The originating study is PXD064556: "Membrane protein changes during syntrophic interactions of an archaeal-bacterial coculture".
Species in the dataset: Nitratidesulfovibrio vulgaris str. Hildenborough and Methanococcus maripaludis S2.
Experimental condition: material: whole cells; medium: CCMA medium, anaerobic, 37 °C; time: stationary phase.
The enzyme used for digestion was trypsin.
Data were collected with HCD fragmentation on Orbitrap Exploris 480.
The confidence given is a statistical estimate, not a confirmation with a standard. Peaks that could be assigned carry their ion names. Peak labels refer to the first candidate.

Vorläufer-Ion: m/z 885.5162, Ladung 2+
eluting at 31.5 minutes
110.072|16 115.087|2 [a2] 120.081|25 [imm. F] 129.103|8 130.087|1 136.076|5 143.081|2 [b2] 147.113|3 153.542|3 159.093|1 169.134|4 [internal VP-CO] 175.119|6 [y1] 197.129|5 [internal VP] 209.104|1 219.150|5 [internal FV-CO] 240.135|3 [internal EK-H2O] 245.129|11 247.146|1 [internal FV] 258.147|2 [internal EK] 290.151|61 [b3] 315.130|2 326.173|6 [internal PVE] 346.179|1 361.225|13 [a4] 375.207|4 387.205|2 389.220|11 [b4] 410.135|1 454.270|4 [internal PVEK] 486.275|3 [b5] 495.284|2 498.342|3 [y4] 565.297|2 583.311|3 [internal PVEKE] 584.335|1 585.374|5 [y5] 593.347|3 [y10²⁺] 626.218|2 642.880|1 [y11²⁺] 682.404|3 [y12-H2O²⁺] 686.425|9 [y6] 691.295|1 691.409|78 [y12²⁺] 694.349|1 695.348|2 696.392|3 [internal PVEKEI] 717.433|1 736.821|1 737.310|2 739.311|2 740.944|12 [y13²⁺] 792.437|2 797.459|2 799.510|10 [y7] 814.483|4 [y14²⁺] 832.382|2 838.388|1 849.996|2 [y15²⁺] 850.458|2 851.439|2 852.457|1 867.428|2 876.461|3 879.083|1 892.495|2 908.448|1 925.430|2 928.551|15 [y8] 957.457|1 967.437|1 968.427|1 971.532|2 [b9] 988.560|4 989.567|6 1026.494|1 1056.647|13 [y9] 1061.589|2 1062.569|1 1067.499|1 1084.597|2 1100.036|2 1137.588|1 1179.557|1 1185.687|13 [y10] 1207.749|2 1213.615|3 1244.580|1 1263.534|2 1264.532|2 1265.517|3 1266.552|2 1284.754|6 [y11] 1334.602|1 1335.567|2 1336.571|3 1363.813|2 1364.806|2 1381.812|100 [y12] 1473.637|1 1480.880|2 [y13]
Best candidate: AAFVPVEKEITSPLLR 0.99
Molecular formula: C82H136N20O23
Mass error: +5.2 ppm
Protein match: Dihydroxy-acid dehydratase (ilvD, Q725Q1)
Position in protein: 523-538